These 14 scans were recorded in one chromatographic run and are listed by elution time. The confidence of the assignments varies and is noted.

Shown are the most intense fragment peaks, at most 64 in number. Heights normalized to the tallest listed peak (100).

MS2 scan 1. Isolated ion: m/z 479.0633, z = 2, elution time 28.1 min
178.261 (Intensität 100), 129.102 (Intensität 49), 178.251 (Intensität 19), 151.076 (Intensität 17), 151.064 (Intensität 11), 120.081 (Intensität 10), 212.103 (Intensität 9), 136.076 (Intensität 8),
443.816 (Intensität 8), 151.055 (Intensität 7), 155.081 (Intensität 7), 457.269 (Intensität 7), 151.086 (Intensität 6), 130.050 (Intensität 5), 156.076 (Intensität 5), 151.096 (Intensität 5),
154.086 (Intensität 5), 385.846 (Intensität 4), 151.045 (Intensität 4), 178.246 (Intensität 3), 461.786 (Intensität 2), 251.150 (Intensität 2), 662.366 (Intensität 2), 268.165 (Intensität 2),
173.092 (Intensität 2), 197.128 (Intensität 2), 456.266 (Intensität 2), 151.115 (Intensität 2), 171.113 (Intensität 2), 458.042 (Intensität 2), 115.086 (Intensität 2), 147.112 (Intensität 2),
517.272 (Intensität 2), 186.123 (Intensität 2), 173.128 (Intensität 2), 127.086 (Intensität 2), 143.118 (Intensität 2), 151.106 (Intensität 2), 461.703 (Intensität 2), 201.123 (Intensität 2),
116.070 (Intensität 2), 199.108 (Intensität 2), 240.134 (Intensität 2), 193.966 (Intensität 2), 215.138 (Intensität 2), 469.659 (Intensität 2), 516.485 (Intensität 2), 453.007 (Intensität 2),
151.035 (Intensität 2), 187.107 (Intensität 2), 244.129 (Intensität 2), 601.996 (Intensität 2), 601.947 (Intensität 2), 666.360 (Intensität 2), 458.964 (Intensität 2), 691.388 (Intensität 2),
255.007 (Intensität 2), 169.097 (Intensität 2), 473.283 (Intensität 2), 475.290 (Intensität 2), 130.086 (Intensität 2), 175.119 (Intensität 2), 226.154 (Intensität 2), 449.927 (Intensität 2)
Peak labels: nothing assigned
Possible identities: unassigned

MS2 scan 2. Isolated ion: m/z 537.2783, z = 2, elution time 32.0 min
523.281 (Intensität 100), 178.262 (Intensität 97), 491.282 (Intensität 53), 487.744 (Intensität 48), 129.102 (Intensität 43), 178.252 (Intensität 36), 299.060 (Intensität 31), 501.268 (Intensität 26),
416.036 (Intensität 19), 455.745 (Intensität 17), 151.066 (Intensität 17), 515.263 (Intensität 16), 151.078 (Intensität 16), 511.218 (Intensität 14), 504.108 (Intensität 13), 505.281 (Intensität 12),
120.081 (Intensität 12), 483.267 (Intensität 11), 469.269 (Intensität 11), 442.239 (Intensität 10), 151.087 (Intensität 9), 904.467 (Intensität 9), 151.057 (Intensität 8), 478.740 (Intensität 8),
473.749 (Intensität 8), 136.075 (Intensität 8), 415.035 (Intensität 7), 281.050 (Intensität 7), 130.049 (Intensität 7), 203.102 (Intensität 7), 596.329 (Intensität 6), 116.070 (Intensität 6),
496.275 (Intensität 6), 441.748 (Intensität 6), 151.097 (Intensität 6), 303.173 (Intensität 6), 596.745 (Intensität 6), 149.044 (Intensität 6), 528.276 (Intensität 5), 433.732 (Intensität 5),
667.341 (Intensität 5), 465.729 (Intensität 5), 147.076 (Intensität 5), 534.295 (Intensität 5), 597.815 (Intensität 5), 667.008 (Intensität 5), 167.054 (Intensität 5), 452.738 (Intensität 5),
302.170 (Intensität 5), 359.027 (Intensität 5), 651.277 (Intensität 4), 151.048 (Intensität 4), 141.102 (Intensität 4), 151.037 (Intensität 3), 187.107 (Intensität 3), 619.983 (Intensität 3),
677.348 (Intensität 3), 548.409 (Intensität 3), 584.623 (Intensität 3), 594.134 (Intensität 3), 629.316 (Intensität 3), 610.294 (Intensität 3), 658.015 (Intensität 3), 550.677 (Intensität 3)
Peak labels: nothing assigned
Possible identities: unknown

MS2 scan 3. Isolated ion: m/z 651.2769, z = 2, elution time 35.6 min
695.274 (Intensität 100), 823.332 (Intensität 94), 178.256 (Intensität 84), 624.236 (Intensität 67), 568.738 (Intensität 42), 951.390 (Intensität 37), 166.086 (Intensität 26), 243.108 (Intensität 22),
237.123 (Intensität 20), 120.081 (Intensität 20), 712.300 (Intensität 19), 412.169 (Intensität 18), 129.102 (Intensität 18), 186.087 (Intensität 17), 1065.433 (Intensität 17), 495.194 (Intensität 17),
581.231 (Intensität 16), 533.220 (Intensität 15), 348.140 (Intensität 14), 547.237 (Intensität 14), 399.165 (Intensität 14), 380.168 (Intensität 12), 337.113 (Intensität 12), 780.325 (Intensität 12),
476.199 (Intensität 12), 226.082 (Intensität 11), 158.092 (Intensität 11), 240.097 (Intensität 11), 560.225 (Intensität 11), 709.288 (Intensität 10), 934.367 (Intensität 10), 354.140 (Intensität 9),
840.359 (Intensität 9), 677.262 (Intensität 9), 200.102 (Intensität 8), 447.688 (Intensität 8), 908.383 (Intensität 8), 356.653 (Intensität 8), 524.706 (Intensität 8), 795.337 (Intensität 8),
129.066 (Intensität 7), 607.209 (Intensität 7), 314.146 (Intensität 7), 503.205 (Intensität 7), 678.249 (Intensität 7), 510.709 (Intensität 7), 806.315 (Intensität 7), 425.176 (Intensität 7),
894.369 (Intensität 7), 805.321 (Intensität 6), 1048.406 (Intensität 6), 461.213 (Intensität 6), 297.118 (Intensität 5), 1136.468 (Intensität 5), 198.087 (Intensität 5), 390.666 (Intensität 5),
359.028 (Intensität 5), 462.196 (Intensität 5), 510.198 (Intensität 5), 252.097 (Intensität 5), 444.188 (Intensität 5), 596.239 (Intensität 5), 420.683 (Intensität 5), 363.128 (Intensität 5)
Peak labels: y1 = 166.086 | y2 = 237.123 | b8 = 823.332 | b9 = 894.369 | b10 = 951.390 | b11 = 1065.433 | b12 = 1136.468 | y5-NH3 = 462.196 | b3-H2O = 240.097 | b8-H2O = 805.321 | b11-NH3 = 1048.406 | a8 = 795.337 | int(AGN) = 243.108 | int(AGNA) = 314.146 | Imm-F = 120.081
Possible identities:
- DAATCFVDAGNAF (0.90)
PTMs: none; Formula: C56H80N14O20S; Monoisotopic mass: 1300.5394 Da; Intensity explained: 29%; Stretches of unproven order: D1-D8

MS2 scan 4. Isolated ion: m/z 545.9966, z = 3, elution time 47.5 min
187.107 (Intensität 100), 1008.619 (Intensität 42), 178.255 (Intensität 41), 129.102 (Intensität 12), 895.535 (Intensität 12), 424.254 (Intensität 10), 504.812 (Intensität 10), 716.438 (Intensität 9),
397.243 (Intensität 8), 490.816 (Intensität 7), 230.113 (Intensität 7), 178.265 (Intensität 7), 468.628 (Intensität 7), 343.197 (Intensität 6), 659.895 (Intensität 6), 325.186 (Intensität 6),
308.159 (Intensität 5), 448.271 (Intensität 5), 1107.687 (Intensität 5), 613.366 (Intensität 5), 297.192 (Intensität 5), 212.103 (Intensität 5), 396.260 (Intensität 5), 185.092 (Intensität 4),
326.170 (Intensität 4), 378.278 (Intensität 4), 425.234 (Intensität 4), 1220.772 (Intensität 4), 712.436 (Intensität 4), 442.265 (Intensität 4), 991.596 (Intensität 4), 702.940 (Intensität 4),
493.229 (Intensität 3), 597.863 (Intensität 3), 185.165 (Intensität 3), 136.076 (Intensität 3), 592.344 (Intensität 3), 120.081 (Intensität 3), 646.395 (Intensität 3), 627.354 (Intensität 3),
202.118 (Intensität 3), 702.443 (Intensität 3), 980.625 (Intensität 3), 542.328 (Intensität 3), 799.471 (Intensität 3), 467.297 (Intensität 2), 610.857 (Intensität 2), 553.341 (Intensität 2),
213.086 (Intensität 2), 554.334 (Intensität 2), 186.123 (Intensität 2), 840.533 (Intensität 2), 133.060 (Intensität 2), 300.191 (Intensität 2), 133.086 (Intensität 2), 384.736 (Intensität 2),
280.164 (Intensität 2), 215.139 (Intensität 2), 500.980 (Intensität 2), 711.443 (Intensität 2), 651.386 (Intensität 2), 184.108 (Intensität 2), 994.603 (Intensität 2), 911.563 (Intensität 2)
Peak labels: y2 = 187.107 | y3 = 300.191 | y8 = 799.471 | y12²⁺ = 597.863 | b2 = 230.113 | b3 = 343.197 | b4 = 442.265 | y10-H2O = 1008.619 | y10-H2O²⁺ = 504.812 | b2-H2O = 212.103 | b2-NH3 = 213.086 | b3-H2O = 325.186 | b3-NH3 = 326.170 | b4-H2O = 424.254 | b4-NH3 = 425.234 | b6-H2O = 592.344 | b11-H2O²⁺ = 553.341 | b12-NH3²⁺ = 610.857 | b13-H2O²⁺ = 659.895 | b14-H2O²⁺ = 716.438 | a2 = 202.118 | int(TL) = 215.139 | int(PAK) = 297.192 | int(VPAK) = 396.260 | int(PAKVA) = 467.297
Possible identities:
- QTLVPAKVASKNVIPA (0.90)
PTMs: none; Formula: C74H130N20O21; Monoisotopic mass: 1634.9719 Da; Intensity explained: 57%; Stretches of unproven order: Q1-T2, P5-V8, A9-V13, P15-A16

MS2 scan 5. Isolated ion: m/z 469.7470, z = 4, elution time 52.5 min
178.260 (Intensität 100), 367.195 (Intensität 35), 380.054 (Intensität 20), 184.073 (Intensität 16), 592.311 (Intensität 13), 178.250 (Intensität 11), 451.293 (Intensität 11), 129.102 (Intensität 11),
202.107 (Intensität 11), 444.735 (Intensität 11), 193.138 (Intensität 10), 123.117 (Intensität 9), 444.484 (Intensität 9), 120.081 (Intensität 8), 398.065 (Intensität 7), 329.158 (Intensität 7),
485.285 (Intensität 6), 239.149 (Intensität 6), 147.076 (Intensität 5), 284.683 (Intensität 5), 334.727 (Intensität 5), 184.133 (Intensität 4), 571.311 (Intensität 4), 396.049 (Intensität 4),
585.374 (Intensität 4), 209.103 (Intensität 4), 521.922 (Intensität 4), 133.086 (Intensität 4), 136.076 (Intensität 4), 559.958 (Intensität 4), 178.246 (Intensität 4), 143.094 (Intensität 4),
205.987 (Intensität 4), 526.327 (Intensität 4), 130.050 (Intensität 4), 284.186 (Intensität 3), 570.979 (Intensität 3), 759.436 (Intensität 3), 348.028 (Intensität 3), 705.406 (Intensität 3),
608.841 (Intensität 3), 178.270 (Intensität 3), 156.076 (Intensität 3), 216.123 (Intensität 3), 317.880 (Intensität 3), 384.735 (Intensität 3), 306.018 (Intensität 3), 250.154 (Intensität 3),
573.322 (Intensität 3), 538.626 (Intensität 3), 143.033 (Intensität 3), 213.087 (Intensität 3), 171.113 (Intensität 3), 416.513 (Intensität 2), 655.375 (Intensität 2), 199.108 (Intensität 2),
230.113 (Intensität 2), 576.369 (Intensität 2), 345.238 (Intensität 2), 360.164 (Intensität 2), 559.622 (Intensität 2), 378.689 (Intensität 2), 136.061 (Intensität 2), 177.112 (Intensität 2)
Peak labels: y1 = 147.076 | y6 = 759.436 | y10²⁺ = 573.322 | y11²⁺ = 608.841 | y15³⁺ = 559.958 | y16³⁺ = 592.311 | y16⁴⁺ = 444.484 | b2 = 199.108 | y1-NH3 = 130.050 | a2 = 171.113 | y16⁴⁺+i = 444.735
Possible identities:
- TPDAM[+15.9949]KAAMALEKKLNQ (0.85)
PTMs: oxidation on M5; Formula: C79H138N22O26S2; Monoisotopic mass: 1874.9594 Da; Intensity explained: 13%; Stretches of unproven order: D3-K6, A8-L11, E12-N16

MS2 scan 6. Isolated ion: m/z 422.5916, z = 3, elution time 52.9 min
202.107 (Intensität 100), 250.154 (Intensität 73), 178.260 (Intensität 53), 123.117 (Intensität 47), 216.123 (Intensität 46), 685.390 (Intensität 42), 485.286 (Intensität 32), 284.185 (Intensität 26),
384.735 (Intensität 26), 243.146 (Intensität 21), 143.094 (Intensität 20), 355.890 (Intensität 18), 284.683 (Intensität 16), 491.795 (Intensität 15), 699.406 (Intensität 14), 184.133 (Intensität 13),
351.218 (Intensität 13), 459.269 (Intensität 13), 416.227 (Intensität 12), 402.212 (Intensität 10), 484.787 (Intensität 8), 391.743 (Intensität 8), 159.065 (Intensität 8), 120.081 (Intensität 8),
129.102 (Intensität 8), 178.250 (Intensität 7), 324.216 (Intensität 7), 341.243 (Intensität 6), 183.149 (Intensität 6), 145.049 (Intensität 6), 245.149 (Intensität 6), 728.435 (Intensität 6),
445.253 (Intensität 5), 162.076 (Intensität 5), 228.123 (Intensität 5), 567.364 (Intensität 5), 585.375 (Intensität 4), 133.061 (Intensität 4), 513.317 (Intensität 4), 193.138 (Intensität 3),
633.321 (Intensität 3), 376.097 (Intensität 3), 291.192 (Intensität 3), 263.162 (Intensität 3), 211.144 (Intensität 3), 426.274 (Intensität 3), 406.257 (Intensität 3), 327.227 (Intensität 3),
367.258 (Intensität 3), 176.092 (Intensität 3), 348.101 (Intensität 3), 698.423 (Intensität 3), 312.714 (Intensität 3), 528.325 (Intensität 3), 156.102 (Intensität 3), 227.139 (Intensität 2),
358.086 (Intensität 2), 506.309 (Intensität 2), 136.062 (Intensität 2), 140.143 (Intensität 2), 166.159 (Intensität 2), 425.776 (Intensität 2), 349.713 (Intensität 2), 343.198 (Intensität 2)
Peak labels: nothing assigned
Possible identities: no confident match

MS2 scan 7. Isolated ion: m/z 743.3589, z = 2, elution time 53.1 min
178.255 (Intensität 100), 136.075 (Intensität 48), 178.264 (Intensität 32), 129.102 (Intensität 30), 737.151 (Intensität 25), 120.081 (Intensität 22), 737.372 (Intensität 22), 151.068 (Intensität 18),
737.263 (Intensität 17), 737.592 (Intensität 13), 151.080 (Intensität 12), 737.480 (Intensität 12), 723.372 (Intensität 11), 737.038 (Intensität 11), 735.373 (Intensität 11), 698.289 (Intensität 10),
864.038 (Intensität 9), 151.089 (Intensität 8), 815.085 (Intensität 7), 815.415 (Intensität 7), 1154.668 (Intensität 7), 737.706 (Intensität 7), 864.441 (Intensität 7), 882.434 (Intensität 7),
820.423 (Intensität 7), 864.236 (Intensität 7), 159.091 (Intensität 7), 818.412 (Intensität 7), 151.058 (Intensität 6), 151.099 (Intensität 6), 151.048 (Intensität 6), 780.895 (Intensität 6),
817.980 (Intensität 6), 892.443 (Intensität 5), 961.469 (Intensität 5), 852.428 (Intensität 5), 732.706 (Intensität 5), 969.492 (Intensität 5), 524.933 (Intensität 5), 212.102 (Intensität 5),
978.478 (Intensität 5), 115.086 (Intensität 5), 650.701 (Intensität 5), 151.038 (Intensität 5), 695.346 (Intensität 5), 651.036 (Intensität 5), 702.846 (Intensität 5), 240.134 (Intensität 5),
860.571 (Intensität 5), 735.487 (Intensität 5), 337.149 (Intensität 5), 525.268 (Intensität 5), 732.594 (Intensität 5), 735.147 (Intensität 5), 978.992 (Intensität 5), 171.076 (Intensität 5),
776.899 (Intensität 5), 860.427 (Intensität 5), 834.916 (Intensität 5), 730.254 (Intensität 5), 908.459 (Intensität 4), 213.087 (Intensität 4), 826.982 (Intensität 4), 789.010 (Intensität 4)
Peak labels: nothing assigned
Possible identities: no peptide assigned

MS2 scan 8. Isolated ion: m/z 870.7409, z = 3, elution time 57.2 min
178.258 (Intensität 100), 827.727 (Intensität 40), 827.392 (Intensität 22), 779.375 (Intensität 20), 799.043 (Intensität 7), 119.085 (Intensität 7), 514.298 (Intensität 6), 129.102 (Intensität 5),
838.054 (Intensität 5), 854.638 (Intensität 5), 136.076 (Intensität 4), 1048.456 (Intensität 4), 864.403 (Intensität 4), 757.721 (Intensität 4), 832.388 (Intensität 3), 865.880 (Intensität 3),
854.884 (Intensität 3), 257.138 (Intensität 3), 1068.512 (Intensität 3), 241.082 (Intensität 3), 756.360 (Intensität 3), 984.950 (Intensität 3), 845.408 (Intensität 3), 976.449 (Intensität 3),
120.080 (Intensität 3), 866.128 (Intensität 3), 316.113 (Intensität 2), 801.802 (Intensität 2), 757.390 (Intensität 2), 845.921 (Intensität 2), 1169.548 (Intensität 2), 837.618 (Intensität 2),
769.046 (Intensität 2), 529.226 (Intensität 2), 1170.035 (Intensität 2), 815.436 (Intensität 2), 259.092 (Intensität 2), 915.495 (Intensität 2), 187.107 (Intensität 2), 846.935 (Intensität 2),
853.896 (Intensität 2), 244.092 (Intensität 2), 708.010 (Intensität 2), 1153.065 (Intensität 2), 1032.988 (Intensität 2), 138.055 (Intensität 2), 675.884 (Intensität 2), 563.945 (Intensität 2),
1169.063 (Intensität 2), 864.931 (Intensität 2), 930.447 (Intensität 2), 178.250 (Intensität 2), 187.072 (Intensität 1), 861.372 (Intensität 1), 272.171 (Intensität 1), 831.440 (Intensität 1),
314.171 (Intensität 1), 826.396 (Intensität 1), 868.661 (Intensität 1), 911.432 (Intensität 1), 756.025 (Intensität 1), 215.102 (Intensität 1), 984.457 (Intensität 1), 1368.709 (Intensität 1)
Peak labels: nothing assigned
Possible identities: unassigned

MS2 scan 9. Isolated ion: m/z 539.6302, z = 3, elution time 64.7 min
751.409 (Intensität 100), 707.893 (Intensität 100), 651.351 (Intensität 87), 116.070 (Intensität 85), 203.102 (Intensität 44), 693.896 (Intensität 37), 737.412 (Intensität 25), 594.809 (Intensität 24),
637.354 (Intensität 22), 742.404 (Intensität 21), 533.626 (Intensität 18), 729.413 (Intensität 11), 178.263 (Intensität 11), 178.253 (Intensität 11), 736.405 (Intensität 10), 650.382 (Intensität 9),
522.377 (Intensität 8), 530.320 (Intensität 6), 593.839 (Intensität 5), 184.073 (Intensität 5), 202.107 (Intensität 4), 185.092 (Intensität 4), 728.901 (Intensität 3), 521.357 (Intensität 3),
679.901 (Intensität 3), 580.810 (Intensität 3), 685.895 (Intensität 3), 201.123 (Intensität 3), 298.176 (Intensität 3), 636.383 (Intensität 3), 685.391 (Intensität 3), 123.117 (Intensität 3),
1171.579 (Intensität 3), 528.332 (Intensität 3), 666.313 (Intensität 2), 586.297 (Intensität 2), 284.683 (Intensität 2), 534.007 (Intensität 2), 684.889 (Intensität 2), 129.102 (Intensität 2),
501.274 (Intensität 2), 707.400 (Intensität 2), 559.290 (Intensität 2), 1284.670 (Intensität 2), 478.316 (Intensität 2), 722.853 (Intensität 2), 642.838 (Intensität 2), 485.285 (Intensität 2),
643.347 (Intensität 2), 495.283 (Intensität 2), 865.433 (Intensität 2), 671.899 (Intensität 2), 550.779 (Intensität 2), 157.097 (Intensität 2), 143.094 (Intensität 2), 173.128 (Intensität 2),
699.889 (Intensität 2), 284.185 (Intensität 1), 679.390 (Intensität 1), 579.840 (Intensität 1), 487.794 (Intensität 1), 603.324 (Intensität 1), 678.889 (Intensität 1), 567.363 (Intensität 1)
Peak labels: y1 = 116.070 | y2 = 203.102 | b10²⁺ = 559.290 | b11²⁺ = 594.809 | b12²⁺ = 651.351 | b13²⁺ = 707.893 | b14²⁺ = 751.409 | y2-H2O = 185.092 | y3-H2O = 298.176 | b10-NH3²⁺ = 550.779 | b11-NH3 = 1171.579 | b11-NH3²⁺ = 586.297 | b12-NH3 = 1284.670 | b12-NH3²⁺ = 642.838 | b14-H2O²⁺ = 742.404 | precursor-H2O³⁺ = 533.626 | int(LS-CO) = 173.128 | int(LS) = 201.123
Possible identities:
- DSGPRRYTIAALLSP (0.90)
PTMs: none; Formula: C71H117N21O22; Monoisotopic mass: 1615.8682 Da; Intensity explained: 69%; Stretches of unproven order: D1-A10

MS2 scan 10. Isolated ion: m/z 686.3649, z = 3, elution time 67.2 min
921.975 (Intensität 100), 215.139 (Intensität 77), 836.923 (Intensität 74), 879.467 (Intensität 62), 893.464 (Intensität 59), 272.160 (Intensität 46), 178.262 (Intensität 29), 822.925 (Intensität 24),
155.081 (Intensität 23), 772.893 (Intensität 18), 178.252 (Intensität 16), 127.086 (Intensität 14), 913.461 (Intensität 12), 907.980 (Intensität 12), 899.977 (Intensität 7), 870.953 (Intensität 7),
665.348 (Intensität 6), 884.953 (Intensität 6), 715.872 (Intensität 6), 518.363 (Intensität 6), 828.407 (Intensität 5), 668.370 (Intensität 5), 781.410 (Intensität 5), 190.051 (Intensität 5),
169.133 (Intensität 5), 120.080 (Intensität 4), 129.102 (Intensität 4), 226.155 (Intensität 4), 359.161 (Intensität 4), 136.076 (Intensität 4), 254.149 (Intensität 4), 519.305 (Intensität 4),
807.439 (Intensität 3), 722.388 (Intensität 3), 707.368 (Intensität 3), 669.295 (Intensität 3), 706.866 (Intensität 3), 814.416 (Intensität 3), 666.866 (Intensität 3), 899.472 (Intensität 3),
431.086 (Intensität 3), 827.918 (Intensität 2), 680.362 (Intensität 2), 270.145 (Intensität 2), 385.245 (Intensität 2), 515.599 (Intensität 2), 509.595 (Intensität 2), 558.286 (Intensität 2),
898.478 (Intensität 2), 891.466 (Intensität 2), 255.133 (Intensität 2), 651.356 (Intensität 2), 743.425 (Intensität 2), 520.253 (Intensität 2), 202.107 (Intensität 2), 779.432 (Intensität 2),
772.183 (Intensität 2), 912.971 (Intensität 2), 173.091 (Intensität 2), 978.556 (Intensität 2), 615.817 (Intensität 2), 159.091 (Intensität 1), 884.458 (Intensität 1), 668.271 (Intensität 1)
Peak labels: y2 = 215.139 | y3 = 272.160 | y4 = 385.245 | b10²⁺ = 615.817 | b11²⁺ = 665.348 | b12²⁺ = 715.872 | b13²⁺ = 772.893 | b14²⁺ = 836.923 | b15²⁺ = 893.464 | b16²⁺ = 921.975 | y3-H2O = 254.149 | b12-H2O²⁺ = 706.866 | b14-H2O²⁺ = 827.918 | b14-NH3²⁺ = 828.407 | b15-H2O²⁺ = 884.458 | b15-NH3²⁺ = 884.953 | b16-H2O²⁺ = 912.971 | b16-NH3²⁺ = 913.461 | precursor-H2O³⁺ = 680.362 | int(GP-CO) = 127.086 | int(GP) = 155.081 | Imm-F = 120.080 | b12-H2O²⁺+i = 707.368
Possible identities:
- NDEERVLRFAVTNQIGPV (0.90)
PTMs: none; Formula: C89H145N27O29; Monoisotopic mass: 2056.0702 Da; Intensity explained: 65%; Stretches of unproven order: N1-A10, P17-V18

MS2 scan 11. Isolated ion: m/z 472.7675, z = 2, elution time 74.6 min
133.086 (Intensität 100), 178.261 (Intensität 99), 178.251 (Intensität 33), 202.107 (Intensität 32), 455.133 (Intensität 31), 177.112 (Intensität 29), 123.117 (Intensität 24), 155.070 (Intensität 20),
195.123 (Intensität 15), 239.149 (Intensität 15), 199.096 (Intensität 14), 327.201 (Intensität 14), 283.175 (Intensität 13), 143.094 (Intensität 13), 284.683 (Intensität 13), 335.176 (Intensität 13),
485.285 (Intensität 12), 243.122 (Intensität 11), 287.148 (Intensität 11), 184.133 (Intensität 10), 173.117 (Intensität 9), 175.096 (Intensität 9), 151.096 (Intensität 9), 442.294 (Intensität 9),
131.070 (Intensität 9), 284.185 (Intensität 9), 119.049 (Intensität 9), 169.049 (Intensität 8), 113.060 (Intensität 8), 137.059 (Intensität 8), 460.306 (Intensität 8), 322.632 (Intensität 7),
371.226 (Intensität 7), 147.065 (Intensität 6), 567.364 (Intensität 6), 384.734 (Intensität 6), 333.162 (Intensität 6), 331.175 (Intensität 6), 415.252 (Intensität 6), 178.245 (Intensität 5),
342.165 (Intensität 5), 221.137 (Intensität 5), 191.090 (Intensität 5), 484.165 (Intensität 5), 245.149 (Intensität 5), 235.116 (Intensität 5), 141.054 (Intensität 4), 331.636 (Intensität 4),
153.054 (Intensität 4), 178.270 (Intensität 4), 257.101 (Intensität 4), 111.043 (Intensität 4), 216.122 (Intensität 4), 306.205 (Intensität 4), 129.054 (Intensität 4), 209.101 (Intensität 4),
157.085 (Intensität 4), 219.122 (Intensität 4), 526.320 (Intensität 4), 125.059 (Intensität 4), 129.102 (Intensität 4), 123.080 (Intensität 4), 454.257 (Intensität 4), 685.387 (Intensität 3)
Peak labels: nothing assigned
Possible identities: unknown

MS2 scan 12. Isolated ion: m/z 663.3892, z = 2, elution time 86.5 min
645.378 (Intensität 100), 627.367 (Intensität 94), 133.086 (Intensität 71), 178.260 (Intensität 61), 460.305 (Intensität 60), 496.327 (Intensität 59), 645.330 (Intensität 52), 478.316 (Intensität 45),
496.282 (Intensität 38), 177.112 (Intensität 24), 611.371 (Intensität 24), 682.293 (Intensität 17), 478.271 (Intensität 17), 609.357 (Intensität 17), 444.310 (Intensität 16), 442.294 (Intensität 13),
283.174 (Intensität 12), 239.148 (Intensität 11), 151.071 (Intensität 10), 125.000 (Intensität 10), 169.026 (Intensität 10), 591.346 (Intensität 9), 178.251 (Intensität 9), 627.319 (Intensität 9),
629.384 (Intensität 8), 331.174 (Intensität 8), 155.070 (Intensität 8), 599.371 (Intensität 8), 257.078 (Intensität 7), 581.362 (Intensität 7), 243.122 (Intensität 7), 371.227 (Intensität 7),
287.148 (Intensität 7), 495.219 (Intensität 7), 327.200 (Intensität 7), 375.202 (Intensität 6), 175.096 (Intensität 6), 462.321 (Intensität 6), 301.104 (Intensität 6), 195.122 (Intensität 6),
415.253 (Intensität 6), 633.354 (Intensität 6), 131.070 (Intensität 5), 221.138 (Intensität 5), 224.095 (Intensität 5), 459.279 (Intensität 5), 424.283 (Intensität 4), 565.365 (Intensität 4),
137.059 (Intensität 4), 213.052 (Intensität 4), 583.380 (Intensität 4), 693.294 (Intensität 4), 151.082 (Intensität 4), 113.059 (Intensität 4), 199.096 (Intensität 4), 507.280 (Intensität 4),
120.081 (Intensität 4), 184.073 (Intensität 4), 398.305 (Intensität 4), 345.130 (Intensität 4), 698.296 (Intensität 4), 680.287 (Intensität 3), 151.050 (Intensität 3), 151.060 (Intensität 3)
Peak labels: nothing assigned
Possible identities: no reliable match

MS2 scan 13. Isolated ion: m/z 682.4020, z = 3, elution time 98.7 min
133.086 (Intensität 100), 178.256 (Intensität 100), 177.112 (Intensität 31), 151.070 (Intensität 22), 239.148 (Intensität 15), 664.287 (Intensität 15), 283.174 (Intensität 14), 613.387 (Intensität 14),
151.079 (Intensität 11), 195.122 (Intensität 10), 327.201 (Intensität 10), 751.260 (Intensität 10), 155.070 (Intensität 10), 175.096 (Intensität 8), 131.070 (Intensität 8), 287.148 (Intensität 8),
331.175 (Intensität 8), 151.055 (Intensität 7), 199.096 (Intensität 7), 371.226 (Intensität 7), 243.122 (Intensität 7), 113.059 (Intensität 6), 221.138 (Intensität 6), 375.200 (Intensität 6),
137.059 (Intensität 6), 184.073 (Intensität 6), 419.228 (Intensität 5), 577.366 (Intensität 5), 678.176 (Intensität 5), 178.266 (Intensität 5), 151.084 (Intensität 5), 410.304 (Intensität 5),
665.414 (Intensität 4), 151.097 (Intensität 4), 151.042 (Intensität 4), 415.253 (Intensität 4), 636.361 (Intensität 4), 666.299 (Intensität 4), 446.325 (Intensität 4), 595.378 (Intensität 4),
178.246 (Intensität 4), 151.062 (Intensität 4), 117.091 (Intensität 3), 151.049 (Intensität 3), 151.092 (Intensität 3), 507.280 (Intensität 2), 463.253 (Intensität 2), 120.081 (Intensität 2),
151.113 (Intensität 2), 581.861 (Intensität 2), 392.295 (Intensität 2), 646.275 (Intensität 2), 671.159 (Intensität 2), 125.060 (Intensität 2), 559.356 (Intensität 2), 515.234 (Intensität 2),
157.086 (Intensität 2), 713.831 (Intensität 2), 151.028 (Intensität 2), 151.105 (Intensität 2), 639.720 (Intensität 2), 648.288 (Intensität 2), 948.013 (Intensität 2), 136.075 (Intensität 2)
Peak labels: nothing assigned
Possible identities: no confident match

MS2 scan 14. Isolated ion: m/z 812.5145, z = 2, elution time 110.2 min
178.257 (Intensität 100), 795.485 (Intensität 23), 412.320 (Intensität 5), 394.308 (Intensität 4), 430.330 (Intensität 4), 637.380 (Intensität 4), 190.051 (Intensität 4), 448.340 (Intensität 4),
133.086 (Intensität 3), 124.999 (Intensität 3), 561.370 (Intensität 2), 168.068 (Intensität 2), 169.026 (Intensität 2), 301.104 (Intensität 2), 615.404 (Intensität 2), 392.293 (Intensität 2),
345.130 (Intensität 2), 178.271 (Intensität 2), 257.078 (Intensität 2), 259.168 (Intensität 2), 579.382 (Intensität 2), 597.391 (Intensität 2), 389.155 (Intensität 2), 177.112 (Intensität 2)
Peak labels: nothing assigned
Possible identities: no peptide assigned

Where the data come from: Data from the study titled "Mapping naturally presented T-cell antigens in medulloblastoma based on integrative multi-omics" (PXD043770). The analysed material came from Homo sapiens. Experimental condition: material: brain tumor tissue; clinical group: medulloblastoma; extract: HLA class II immunoprecipitation (Tü39 and L243). There was no protease digestion in this experiment. Recorded with HCD fragmentation (instrument: Orbitrap Fusion Lumos).